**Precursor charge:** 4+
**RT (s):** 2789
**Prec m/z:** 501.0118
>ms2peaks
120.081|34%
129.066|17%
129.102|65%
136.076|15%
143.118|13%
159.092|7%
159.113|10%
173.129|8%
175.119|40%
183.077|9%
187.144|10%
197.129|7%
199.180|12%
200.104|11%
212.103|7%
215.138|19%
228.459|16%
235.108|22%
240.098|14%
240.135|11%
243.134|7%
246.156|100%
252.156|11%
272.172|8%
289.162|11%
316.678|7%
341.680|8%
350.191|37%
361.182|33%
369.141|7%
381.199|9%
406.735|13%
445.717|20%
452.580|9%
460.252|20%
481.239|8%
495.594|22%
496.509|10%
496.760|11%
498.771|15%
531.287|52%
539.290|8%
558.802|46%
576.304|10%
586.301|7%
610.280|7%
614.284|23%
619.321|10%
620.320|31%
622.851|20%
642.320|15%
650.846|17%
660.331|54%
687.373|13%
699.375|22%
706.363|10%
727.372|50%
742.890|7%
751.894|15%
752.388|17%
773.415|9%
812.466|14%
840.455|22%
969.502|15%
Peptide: QQEIEEKLIEEETARR
Probability correct: 99%
Modified residues: none; Calculated monoisotopic mass: 2000.0174 Da; Mass error: +0.3 ppm; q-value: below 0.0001; From protein: Arginine and glutamate-rich protein 1 (ARGLU1, Q9NWB6); Organism: Homo sapiens
Assignments: 175.119 y1, 252.156 y4 2+, 316.678 y5 2+, 381.199 y6 2+, 445.717 y7 2+, 558.802 y9 2+, 622.851 y10 2+, 687.373 y11 2+, 751.894 y12 2+, 539.290 y13 3+, 742.890 y12-H2O 2+, 240.098 b2-NH3, 369.141 b3-NH3, 481.239 b4-H2O, 610.280 b5-H2O, 496.509 parent-H2O 4+, 496.760 parent-NH3 4+
Probably co-isolated: AQERELLEAVDAR [z=3] - 200.104 b2, 246.156 y2, 361.182 y3, 460.252 y4, 531.287 y5, 614.284 b5, 660.331 y6, 727.372 b6, 773.415 y7, 840.455 b7, 969.502 b8

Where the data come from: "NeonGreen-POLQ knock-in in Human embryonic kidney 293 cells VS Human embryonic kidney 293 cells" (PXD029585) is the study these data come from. Sample organism: Homo sapiens. Experimental condition: strain: HEK-293T; material: nuclear extract; extract: mNeonGreen-Trap immunoprecipitation. Protein cleavage by trypsin. Spectra from Orbitrap Exploris 480, fragmentation method HCD.